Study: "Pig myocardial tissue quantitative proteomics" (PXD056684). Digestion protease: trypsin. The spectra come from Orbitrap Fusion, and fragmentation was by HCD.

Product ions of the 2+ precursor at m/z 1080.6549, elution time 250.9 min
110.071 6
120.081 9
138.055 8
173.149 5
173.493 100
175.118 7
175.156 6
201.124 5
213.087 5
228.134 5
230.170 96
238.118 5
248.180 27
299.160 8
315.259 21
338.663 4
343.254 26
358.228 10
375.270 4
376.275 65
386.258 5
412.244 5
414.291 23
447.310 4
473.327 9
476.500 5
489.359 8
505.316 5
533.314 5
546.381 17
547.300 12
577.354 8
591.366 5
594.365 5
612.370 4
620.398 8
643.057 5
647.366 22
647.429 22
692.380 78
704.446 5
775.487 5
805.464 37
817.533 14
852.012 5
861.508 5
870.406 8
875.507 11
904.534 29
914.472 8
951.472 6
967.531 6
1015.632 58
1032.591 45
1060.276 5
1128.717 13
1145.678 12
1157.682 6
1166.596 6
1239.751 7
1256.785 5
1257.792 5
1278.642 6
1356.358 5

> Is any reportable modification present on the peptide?
Modified: yes (a TMT 6/10/11-plex tag on the N-terminus and a TMT 6/10/11-plex tag on K16).

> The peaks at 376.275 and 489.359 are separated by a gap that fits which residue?
A gap of 113.084 fits leucine or isoleucine (L/I), residue mass 113.084.

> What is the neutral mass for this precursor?
2159.295 Da, i.e. (m/z − 1.00728) × 2.

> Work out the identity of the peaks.
m/z 376.28: y1 +K(tmt)
m/z 489.36: y2 +I
m/z 546.38: y3 +G
m/z 647.43: y4 +T
m/z 817.53: y6 +GL
m/z 1015.63: y8 +PT
m/z 1128.72: y9 +L
m/z 1256.79: y10 +Q
m/z 343.25: b1 +(tmt)-L
m/z 414.29: b2 +A
m/z 577.35: b3 +Y
m/z 692.38: b4 +D
m/z 805.46: b5 +I
m/z 904.53: b6 +V
m/z 1032.59: b7 +Q
m/z 1145.68: b8 +L
m/z 1239.75: y10-NH3
m/z 315.26: a1
m/z 228.13: internal VQ
m/z 230.17: tag ion
m/z 1257.79: y10 isotope

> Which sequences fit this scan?
(tmt)-LAYDIVQLPTGLTGIK(tmt), confident, 99%